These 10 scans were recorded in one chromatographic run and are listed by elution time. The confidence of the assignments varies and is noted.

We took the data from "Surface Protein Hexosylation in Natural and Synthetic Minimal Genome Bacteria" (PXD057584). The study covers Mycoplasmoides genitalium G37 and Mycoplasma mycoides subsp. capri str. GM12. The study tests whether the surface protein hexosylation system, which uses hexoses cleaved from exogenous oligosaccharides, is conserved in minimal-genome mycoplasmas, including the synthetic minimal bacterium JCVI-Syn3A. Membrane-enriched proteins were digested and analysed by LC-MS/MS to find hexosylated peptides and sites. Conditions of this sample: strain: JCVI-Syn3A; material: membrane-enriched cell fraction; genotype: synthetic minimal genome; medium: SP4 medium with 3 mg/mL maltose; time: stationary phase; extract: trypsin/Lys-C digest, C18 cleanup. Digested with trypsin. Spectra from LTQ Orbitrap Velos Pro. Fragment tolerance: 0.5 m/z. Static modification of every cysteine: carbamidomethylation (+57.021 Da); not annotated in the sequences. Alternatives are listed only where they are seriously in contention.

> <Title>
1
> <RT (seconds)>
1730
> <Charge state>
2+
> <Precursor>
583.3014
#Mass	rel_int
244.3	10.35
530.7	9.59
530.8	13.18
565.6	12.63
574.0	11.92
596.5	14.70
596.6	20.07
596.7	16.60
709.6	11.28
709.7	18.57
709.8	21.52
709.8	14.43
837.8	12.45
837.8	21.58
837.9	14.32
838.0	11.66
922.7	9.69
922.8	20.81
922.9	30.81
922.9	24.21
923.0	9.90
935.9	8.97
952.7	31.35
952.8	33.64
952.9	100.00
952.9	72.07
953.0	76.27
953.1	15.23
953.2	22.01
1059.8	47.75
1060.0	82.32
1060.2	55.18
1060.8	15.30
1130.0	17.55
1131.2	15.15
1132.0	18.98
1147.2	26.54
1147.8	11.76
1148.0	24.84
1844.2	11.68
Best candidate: NVDQINTHPK, probability 0.90
Molecular formula: C49H80N16O17 | Calculated mass: 1164.5887 Da | Mass error: -0.4 ppm
Ion assignments:
244.3 y2
596.6 y5
709.8 y6
837.8 y7
952.9 y8
922.9 b8
935.9 y8-NH3

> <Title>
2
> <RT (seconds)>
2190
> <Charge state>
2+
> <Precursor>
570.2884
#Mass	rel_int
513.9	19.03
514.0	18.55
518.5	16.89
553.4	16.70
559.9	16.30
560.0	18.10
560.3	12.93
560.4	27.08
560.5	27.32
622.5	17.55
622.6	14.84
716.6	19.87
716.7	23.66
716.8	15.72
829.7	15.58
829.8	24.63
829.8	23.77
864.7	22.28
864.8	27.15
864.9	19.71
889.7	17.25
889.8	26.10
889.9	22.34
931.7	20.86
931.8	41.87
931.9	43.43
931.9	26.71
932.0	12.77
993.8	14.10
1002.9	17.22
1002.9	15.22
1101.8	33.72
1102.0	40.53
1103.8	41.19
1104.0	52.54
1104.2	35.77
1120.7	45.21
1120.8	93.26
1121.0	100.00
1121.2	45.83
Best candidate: HAGIQDIEEK, probability 0.90
Molecular formula: C48H78N14O18 | Calculated mass: 1138.5619 Da | Mass error: +0.3 ppm
Ion assignments:
518.5 y4
931.9 y8
1002.9 y9
622.5 b6
864.8 b8
993.8 b9

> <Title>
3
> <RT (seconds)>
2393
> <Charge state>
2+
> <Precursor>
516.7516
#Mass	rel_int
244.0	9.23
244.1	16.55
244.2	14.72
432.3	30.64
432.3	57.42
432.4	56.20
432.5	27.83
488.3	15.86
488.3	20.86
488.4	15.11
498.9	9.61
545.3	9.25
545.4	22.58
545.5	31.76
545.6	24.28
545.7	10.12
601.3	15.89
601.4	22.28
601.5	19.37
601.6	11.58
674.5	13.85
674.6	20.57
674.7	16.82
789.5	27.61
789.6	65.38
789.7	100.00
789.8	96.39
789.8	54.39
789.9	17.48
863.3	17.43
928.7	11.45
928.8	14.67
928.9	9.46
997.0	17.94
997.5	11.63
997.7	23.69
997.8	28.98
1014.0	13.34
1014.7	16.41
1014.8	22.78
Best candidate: NEDEIGSIR, probability 0.90
Molecular formula: C41H69N13O18 | Calculated mass: 1031.4884 Da | Mass error: +0.3 ppm
Ion assignments:
432.3 y4
545.5 y5
674.6 y6
789.7 y7
244.1 b2
488.3 b4
601.4 b5

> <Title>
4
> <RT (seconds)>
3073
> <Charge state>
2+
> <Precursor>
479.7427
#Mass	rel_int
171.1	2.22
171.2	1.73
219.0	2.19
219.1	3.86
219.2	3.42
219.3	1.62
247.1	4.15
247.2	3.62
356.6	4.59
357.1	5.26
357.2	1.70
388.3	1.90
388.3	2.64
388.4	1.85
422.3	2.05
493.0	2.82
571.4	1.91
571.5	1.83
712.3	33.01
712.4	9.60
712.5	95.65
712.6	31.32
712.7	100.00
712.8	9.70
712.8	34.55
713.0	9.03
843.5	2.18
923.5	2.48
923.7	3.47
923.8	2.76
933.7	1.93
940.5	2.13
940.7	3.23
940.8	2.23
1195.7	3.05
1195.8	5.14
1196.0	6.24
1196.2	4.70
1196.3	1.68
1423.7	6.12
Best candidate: DMPNINVR, probability 0.90
Molecular formula: C39H67N13O13S | Calculated mass: 957.4702 Da | Mass error: +0.7 ppm
Ion assignments:
388.3 y3
712.7 y6
357.1 y6++
843.5 y7
422.3 y7++
247.1 b2
571.4 b5
219.1 a2

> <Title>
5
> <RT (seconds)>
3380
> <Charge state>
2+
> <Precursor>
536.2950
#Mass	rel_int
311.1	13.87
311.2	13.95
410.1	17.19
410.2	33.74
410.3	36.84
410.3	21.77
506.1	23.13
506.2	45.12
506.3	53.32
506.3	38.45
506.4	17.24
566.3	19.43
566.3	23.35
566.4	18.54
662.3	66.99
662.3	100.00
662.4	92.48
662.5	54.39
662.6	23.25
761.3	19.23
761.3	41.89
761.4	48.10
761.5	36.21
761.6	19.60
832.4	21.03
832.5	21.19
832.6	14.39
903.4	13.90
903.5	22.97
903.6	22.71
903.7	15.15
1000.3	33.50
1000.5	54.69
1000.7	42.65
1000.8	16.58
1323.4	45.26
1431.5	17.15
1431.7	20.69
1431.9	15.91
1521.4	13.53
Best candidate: APAAVGVPFDK, probability 0.99
Molecular formula: C50H78N12O14 | Calculated mass: 1070.5760 Da | Mass error: -0.6 ppm
Ion assignments:
506.3 y4
662.3 y6
761.4 y7
832.5 y8
903.5 y9
1000.5 y10
311.2 b4
410.3 b5
566.3 b7

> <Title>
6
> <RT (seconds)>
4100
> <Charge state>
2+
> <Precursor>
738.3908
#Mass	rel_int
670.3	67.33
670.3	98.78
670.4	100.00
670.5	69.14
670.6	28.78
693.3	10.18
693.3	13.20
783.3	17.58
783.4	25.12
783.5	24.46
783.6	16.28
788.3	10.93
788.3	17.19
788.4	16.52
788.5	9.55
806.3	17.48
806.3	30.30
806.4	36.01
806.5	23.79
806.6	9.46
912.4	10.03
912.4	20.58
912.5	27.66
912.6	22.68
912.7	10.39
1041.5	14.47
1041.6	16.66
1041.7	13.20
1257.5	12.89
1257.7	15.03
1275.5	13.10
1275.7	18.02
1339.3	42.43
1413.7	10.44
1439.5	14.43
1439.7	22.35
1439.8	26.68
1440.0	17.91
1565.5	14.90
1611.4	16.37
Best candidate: VTSFEELPINAQK, probability 0.90
Molecular formula: C66H106N16O22 | Calculated mass: 1474.7668 Da | Mass error: +0.2 ppm
Ion assignments:
670.4 y6
783.4 y7
912.5 y8
1041.6 y9
1275.7 y11
693.3 b6
806.4 b7
1257.7 y11-H2O
788.3 b7-H2O

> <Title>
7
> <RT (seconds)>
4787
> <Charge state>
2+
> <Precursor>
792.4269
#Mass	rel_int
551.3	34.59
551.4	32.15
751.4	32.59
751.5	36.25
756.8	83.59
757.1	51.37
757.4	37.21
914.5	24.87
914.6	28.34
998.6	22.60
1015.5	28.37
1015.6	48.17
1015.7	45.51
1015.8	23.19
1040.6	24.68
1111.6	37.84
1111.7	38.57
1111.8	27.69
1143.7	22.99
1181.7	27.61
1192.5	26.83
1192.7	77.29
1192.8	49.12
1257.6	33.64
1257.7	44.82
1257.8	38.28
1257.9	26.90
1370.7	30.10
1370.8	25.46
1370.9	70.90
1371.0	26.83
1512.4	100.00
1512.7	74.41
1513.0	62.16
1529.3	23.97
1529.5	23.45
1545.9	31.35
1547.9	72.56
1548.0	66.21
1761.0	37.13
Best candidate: NVINQTYSIGFISK, probability 0.90
Molecular formula: C72H114N18O22 | Calculated mass: 1582.8355 Da | Mass error: +2.4 ppm
Ion assignments:
551.3 y5
751.5 y7
914.6 y8
1015.6 y9
1143.7 y10
1257.7 y11
1370.9 y12
998.6 y9-NH3

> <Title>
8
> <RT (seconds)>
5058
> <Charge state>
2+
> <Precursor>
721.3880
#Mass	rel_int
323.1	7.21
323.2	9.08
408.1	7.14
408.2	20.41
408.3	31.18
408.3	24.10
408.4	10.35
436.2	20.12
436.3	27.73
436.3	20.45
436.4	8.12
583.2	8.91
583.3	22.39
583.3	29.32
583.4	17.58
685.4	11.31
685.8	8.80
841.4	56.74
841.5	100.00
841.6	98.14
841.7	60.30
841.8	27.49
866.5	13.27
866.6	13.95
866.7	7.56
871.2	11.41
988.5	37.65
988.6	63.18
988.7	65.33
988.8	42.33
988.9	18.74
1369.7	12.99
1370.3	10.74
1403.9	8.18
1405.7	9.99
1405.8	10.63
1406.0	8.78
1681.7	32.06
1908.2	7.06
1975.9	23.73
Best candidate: EPNIFPIQLDQK, probability 0.60
Ion assignments:
841.5 y7
988.7 y8
323.2 b3-H2O
436.3 b4-H2O
583.3 b5-H2O

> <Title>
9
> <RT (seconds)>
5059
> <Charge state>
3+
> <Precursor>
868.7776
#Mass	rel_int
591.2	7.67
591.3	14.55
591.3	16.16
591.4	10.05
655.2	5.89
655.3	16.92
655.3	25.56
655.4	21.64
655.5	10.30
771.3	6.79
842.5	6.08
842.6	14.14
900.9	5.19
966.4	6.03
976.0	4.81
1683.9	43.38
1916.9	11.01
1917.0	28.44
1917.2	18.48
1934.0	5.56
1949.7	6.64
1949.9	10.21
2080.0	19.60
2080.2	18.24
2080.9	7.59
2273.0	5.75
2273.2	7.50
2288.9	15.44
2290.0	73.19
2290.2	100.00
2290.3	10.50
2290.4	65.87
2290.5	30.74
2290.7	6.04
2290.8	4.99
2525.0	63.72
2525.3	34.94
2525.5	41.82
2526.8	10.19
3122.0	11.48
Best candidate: EGQPLYFVETDKVNSEIPSPVAGK, probability 0.60
Ion assignments:
655.3 y7
771.3 y15++
1917.0 y18
2080.0 y19
2290.2 y21
1949.9 b17
2273.2 y21-NH3

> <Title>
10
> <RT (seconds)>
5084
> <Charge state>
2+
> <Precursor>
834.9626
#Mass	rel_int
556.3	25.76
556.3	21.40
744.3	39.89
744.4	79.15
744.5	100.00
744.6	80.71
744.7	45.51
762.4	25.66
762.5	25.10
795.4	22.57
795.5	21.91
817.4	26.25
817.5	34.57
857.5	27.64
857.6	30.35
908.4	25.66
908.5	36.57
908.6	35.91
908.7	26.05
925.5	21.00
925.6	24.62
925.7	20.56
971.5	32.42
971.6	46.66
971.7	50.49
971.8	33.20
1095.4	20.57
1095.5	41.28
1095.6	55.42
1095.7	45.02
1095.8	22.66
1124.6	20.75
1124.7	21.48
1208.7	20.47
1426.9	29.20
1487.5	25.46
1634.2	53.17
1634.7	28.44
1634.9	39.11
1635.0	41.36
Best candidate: EILDNLNLPNTITAK, probability 0.90
Molecular formula: C73H125N19O25 | Calculated mass: 1667.9094 Da | Mass error: +0.7 ppm
Ion assignments:
744.5 y7
857.6 y8
971.7 y9
1426.9 y13
925.6 b8
795.4 b7-NH3
908.7 b8-NH3